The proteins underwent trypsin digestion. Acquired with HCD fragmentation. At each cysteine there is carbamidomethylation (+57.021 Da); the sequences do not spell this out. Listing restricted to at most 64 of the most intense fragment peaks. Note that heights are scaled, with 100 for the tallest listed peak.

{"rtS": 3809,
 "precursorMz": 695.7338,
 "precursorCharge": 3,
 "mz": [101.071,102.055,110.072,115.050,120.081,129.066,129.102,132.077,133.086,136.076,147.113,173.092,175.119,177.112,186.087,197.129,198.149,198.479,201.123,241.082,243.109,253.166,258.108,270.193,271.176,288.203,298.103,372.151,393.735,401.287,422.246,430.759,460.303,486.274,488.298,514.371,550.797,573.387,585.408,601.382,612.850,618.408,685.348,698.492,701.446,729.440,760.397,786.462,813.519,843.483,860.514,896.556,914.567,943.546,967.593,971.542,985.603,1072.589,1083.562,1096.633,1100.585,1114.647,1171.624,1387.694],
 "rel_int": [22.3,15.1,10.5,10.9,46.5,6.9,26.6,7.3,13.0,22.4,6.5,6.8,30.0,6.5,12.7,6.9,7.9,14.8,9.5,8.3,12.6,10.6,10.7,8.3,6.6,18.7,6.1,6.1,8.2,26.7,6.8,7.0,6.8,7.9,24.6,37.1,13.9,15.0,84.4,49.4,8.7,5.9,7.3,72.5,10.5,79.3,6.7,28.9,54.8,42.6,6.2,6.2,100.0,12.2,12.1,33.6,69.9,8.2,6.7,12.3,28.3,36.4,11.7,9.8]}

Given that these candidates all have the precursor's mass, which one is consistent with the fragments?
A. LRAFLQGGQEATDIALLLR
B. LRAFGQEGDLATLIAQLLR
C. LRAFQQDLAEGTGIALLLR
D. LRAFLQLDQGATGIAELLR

Option A, LRAFLQGGQEATDIALLLR.

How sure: high
Labelled peaks:
175.119 y1
288.203 y2
401.287 y3
514.371 y4
585.408 y5
698.492 y6
813.519 y7
914.567 y8
985.603 y9
1114.647 y10
270.193 b2
488.298 b4
601.382 b5
729.440 b6
786.462 b7
393.735 b7^2
843.483 b8
422.246 b8^2
971.542 b9
486.274 b9^2
1100.585 b10
550.797 b10^2
1171.624 b11
1387.694 b13
271.176 y2-NH3
896.556 y8-H2O
967.593 y9-H2O
1096.633 y10-H2O
612.850 y11-H2O^2
253.166 b2-NH3
1083.562 b10-NH3
685.348 b13-H2O^2
460.303 a4
573.387 a5
701.446 a6
943.546 a9
1072.589 a10
115.050 GG internal
173.092 AT internal
186.087 QG internal
243.109 QGG internal
258.108 QE internal
372.151 GGQE internal
101.071 immonium Q
102.055 immonium E
120.081 immonium F